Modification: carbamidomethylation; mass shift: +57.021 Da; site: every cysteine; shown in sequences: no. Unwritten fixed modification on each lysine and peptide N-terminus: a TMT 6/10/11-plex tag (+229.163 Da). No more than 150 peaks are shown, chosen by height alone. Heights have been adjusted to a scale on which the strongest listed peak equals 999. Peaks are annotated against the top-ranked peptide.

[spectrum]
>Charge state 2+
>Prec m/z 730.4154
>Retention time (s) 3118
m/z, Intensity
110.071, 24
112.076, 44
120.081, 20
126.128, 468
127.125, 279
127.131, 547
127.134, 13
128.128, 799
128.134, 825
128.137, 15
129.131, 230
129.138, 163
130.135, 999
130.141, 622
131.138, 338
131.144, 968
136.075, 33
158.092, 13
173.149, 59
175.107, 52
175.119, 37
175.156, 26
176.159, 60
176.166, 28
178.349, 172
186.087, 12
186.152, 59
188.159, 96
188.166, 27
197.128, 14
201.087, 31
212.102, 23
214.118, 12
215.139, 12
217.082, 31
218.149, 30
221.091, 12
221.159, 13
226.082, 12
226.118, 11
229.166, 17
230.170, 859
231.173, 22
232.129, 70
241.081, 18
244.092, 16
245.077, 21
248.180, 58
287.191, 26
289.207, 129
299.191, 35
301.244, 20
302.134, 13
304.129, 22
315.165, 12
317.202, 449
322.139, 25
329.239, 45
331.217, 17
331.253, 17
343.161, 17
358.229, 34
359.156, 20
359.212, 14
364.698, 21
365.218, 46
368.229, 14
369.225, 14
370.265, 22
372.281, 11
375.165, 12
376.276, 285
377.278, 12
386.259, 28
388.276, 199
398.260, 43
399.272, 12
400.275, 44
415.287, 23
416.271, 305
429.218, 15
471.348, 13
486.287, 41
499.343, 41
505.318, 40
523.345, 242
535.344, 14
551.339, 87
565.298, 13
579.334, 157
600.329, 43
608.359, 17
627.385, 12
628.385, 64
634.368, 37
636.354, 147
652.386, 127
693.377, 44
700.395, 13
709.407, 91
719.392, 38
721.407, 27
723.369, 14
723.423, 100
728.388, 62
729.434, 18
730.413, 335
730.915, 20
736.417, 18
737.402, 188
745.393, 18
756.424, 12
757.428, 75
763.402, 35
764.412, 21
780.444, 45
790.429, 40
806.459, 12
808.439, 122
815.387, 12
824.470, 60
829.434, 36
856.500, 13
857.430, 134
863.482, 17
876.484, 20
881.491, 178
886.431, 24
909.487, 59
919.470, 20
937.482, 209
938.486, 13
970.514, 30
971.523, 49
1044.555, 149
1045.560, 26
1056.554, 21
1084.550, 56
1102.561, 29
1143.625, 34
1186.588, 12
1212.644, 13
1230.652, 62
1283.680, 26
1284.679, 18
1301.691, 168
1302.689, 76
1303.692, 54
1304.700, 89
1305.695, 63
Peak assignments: 120.081 (imm. F), 126.128 (tag reporter), 127.125 (tag reporter), 127.131 (tag reporter), 127.134 (tag reporter), 128.128 (tag reporter), 128.134 (tag reporter), 128.137 (tag reporter), 129.131 (tag reporter), 129.138 (tag reporter), 130.135 (tag reporter), 130.141 (tag reporter), 131.138 (tag reporter), 131.144 (tag reporter), 136.075 (imm. Y), 201.087 (int. AE), 221.091 (int. YG), 230.170 (cleaved tag), 231.173 (cleaved tag isotope), 289.207 (a1+), 302.134 (int. TAE), 304.129 (int. YGT-H2O), 317.202 (b1+), 322.139 (int. YGT), 359.156 (int. GTAE), 376.276 (y1+), 377.278 (y1+ isotope), 388.276 (a2+), 398.260 (b2-H2O+), 416.271 (b2+), 523.345 (y2+), 551.339 (a3+), 579.334 (b3+), 608.359 (a4+), 636.354 (b4+), 652.386 (y3+), 709.407 (a5+), 719.392 (b5-H2O+), 721.407 (prec-H2O++), 723.423 (y4+), 730.413 (prec++), 730.915 (prec++ isotope), 737.402 (b5+), 780.444 (a6+), 790.429 (b6-H2O+), 806.459 (y5-H2O+), 808.439 (b6+), 824.470 (y5+), 863.482 (y6-H2O+), 881.491 (y6+), 909.487 (a7+), 919.470 (b7-H2O+), 937.482 (b7+), 938.486 (b7+ isotope), 1044.555 (y7+), 1045.560 (y7+ isotope), 1056.554 (a8+), 1084.550 (b8+), 1143.625 (y8+)
Candidate sequences:
#1 SVYGTAEFK	confident
Modifications: only the fixed ones; Elemental formula: C62[13C]8H108N12[15N]2O19; Monoisotopic mass: 1458.8124 Da; Intensity explained: 78%; Cleavages seen: 8 of 8; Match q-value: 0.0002; Source protein: Uncharacterized protein MISP3 (MISP3, Q96FF7); Residues: 174-182; Neutral mass: 1458.816 Da
Looks chimeric with: QQNQEITDQLEEEK (3+, m/z 730.71): 486.287 (b2+), 505.318 (y2+), 600.329 (b3+), 728.388 (b4+), 763.402 (y4+), 857.430 (b5+), 876.484 (y5+), 970.514 (b6+), 1186.588 (b8+)

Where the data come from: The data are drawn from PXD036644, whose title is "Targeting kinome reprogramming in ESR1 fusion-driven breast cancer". The study covers Homo sapiens and Mus musculus. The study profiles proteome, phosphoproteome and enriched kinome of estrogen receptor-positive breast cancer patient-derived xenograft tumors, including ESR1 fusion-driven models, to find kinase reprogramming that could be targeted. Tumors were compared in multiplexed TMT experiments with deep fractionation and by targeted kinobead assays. Recorded for this sample: material: patient-derived xenograft tumor; clinical group: ER-positive breast cancer; fraction: 04. Proteins were subjected to digestion with trypsin. The measurements used LTQ Orbitrap as the mass spectrometer and HCD for fragmentation.